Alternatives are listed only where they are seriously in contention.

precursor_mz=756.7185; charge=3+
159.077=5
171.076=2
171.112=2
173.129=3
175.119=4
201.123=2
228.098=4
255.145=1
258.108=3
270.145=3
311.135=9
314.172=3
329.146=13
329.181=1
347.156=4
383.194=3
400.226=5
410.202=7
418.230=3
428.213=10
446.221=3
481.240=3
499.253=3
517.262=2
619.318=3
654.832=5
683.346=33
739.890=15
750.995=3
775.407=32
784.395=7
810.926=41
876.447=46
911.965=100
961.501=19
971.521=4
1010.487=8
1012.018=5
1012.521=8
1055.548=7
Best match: ASSTVAMAALGAARPEPASEQPR (very high)
Mods: none | Molecular formula: C94H158N30O33S | Monoisotopic mass: 2267.1328 Da | Precursor error: +0.4 ppm | Intensity explained: 91% | Backbone bonds with an ion: 15 of 22 | Protein: DNA mismatch repair protein MutL (mutL, A1B5K3) | Position in protein: 346-368 | Taxon: Paracoccus denitrificans | Neutral mass: 2267.134 Da
Fragment ions:
159.077=5 (b2)
171.076=2 (unknown)
171.112=2 (internal VA)
173.129=3 (internal TV-CO)
175.119=4 (y1)
201.123=2 (internal TV)
228.098=4 (b3-H2O)
255.145=1 (y2-NH3)
258.108=3 (internal EQ)
270.145=3 (unknown)
311.135=9 (unknown)
314.172=3 (unknown)
329.146=13 (b4-H2O)
329.181=1 (unknown)
347.156=4 (b4)
383.194=3 (unknown)
400.226=5 (y3)
410.202=7 (unknown)
418.230=3 (a5)
428.213=10 (b5-H2O)
446.221=3 (b5)
481.240=3 (unknown)
499.253=3 (b6-H2O)
517.262=2 (b6)
619.318=3 (y11++)
654.832=5 (y12++)
683.346=33 (y13++)
739.890=15 (y14++)
750.995=3 (unknown)
775.407=32 (y15++)
784.395=7 (y7)
810.926=41 (y16++)
876.447=46 (y17++)
911.965=100 (y18++)
961.501=19 (y19++)
971.521=4 (unknown)
1010.487=8 (y9)
1012.018=5 (y20++)
1012.521=8 (y20++ isotope)
1055.548=7 (y21++)

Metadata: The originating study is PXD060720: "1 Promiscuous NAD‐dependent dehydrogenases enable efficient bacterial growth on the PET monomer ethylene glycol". Organism of origin: Paracoccus denitrificans SD1. Sample conditions: material: cells. The protease used was trypsin. Fragment spectra were generated by HCD and measured on Orbitrap Exploris 480.